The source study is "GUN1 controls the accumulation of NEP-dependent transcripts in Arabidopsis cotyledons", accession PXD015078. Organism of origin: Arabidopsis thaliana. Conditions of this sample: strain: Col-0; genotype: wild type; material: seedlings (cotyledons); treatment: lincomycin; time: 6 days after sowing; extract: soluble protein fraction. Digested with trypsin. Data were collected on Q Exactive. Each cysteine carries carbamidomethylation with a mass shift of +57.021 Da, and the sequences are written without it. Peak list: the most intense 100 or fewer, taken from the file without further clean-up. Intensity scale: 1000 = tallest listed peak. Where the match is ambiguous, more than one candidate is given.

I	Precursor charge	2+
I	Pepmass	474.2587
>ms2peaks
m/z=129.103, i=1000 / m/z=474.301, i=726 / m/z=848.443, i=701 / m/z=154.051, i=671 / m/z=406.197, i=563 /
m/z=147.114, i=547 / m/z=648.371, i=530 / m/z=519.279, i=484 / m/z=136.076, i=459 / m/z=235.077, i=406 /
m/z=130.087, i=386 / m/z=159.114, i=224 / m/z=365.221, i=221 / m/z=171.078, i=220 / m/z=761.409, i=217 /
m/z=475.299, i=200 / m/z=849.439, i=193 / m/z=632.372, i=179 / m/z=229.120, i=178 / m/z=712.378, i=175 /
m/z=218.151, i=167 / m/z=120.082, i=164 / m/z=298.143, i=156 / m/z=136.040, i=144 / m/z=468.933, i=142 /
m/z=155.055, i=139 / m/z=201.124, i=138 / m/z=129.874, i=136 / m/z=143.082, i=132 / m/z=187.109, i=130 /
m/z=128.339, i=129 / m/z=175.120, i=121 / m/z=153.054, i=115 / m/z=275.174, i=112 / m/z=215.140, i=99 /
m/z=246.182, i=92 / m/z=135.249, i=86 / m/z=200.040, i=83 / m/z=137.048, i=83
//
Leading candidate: VSEIIGSDK
Posterior probability: 99%
Runners-up: none found
Mods: none
Molecular formula: C40H70N10O16
Matched intensity: 45%
Protein match: GDSL esterase/lipase At4g28780 (At4g28780, Q9SVU5)
Measured neutral mass: 946.503 Da
Residues whose order the peaks leave open: G6-D8
Fragment matches: y1-H2O at 129.103, y1-NH3 at 130.087, y1 at 147.114, a2 at 159.114, b2 at 187.109, b3-H2O at 298.143, y4 at 406.197, y5 at 519.279, y6 at 632.372, y7 at 761.409, y8 at 848.443, y8 isotope at 849.439